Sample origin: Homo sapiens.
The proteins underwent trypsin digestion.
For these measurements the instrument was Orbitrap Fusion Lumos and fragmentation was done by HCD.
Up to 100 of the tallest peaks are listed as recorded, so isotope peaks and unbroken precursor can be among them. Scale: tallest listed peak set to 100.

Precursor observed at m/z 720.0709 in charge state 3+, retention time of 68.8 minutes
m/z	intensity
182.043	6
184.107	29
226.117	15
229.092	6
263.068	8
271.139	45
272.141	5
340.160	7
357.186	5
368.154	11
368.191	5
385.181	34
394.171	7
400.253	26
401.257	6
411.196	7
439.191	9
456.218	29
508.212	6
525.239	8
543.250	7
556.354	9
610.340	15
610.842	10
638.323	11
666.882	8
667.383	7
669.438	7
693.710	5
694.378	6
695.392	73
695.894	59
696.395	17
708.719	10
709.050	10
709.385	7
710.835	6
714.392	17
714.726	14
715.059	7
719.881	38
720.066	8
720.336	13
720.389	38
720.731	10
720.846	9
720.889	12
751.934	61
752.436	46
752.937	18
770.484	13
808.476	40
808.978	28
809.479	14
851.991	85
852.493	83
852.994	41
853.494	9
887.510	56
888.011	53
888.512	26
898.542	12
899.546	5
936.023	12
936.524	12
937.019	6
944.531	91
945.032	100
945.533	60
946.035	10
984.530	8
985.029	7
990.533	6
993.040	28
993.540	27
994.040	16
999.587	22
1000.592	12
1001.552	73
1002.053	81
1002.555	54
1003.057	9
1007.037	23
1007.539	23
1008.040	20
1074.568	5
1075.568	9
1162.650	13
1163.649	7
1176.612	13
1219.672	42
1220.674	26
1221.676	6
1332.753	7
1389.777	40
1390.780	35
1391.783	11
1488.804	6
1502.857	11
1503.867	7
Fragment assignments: 400.253 -> y(4), 556.354 -> y(5), 669.438 -> y(6), 770.484 -> y(7), 898.542 -> y(8), 999.587 -> y(9), 1162.650 -> y(10), 1219.672 -> y(11), 610.340 -> y(11)^2, 1332.753 -> y(12), 666.882 -> y(12)^2, 1389.777 -> y(13), 695.392 -> y(13)^2, 1502.857 -> y(14), 751.934 -> y(14)^2, 808.476 -> y(15)^2, 851.991 -> y(16)^2, 887.510 -> y(17)^2, 944.531 -> y(18)^2, 1001.552 -> y(19)^2, 271.139 -> b(2), 385.181 -> b(3), 456.218 -> b(4), 543.250 -> b(5), 936.023 -> y(18)-NH3^2, 993.040 -> y(19)-NH3^2, 368.154 -> b(3)-NH3, 439.191 -> b(4)-NH3, 525.239 -> b(5)-H2O, 638.323 -> b(6)-H2O, 357.186 -> a(3), 714.392 -> p-NH3^3, 720.066 -> p^3, 229.092 -> internal NN, 272.141 -> b(2) iso1, 401.257 -> y(4) iso1, 610.842 -> y(11)^2 iso1, 667.383 -> y(12)^2 iso1, 695.894 -> y(13)^2 iso1, 696.395 -> y(13)^2 iso2, 714.726 -> p-NH3^3 iso1, 715.059 -> p-NH3^3 iso2, 752.436 -> y(14)^2 iso1, 752.937 -> y(14)^2 iso2, 808.978 -> y(15)^2 iso1, 809.479 -> y(15)^2 iso2, 852.493 -> y(16)^2 iso1, 852.994 -> y(16)^2 iso2, 853.494 -> y(16)^2 iso3, 888.011 -> y(17)^2 iso1, 888.512 -> y(17)^2 iso2, 899.546 -> y(8) iso1, 936.524 -> y(18)-NH3^2 iso1, 937.019 -> y(18)-NH3^2 iso2, 945.032 -> y(18)^2 iso1, 945.533 -> y(18)^2 iso2, 946.035 -> y(18)^2 iso3, 993.540 -> y(19)-NH3^2 iso1, 994.040 -> y(19)-NH3^2 iso2, 1000.592 -> y(9) iso1, 1002.053 -> y(19)^2 iso1, 1002.555 -> y(19)^2 iso2, 1003.057 -> y(19)^2 iso3, 1163.649 -> y(10) iso1, 1220.674 -> y(11) iso1, 1221.676 -> y(11) iso2, 1390.780 -> y(13) iso1, 1391.783 -> y(13) iso2, 1503.867 -> y(14) iso1
Proposed peptides: {"(cam)-VNNASLIGLGYTQTLRPGVK": "very low"}
Precursor neutral mass: 2157.191 Da